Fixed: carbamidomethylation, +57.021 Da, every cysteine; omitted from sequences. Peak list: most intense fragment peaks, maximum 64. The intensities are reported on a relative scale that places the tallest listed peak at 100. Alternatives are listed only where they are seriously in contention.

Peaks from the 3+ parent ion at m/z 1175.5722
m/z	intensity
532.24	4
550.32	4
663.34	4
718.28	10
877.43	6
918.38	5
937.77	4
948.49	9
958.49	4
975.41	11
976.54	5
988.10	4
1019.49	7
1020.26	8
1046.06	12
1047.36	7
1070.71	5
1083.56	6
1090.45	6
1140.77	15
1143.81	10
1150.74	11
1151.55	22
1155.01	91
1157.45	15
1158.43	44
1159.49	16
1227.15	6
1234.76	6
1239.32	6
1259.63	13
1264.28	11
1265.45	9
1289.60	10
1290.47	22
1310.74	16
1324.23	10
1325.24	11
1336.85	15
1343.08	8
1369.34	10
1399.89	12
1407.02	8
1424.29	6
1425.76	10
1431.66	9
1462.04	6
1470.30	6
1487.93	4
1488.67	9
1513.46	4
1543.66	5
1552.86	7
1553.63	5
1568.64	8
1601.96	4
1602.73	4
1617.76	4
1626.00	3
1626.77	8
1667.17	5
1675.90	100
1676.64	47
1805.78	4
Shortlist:
  FPDM[Oxidation]AANVIPVLMEFLSDNNEAAAADVLEFVR (0.85)
Modified residues: oxidation on M4; Chemical formula: C157H242N38O50S2; Calculated mass: 3523.7003 Da; Mass error: -1.6 ppm; Bond coverage: 11 of 31; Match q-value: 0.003; Species: Homo sapiens; Precursor neutral mass: 3523.695 Da; Residues the ladder does not order: F1-I9, V11-N20, E21-A22, D26-V27, F30-V31
Labelled peaks:
| m/z | ion |
|---|---|
| 550.32 | y_4 |
| 663.34 | y_5 |
| 877.43 | y_7 |
| 948.49 | y_8 |
| 1019.49 | y_9 |
| 1090.45 | y_10 |
| 1290.47 | y_12 |
| 1227.15 | y_22 2+ |
| 975.41 | b_9 |
| 1289.60 | b_24 2+ |
| 1431.66 | b_27 2+ |
| 1488.67 | b_28 2+ |
| 1552.86 | b_29 2+ |
| 1675.90 | b_31 2+ |
| 532.24 | y_4-H2O |
| 958.49 | b_9-NH3 |
| 976.54 | b_9 M+1 |

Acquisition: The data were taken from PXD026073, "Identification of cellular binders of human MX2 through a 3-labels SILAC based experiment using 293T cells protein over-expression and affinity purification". Taxonomy: Homo sapiens. Sample details: strain: 293T; material: cell lysate; extract: streptavidin affinity purification. Proteins were proteolysed with trypsin. Instrument for these spectra: LTQ Orbitrap Velos. Fragment m/z values are accurate only to about 0.5.